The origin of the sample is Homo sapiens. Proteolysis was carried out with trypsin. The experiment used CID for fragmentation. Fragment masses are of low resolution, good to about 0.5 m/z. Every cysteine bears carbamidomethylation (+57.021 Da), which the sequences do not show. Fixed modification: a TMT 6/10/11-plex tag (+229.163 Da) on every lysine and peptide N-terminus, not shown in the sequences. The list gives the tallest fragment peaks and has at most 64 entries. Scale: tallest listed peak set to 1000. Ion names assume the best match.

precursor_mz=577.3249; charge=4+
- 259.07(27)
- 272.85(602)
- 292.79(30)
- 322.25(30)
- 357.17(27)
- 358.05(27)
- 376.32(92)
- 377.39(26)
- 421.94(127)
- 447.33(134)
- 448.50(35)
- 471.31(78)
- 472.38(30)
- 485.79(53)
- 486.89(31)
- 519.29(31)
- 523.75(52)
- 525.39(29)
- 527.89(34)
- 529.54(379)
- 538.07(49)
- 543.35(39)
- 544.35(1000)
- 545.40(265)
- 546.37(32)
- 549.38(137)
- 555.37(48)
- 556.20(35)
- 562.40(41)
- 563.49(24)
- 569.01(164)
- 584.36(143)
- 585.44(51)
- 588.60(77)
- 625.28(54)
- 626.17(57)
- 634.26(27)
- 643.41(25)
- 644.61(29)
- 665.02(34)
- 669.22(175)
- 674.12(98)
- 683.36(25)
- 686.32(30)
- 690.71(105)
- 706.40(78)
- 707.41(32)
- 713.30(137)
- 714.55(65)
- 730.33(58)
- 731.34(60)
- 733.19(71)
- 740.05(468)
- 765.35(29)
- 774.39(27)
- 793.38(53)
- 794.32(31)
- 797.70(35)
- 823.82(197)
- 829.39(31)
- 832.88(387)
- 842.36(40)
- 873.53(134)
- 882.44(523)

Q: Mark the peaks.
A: [(376.32, "y1 +K"), (447.33, "y2 +A"), (544.35, "y3 +P"), (272.85, "y3²⁺"), (643.41, "y4 +V"), (669.22, "y10²⁺"), (471.31, "b2 +QI"), (584.36, "b3 +I"), (713.30, "b4 +E"), (421.94, "b5²⁺ +E"), (529.54, "b7²⁺ +QS"), (832.88, "b12²⁺"), (882.44, "b13²⁺ +V"), (674.12, "b10-H2O²⁺"), (377.39, "y1+i"), (448.50, "y2+i"), (472.38, "b2+i"), (545.40, "y3+i"), (585.44, "b3+i")]

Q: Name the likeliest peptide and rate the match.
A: {"QIIEEQSGSYIWVPAK": "99%"}

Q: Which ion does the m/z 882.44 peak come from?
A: m/z 882.44 is identified as b13²⁺, representing the first 13 residues (QIIEEQSGSYIWV), charge 2+.

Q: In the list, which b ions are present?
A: b2, b3, b4, b5, b7, b12 and b13.

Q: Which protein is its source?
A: Disks large homolog 1 (DLG1, Q12959), residues 886 to 901.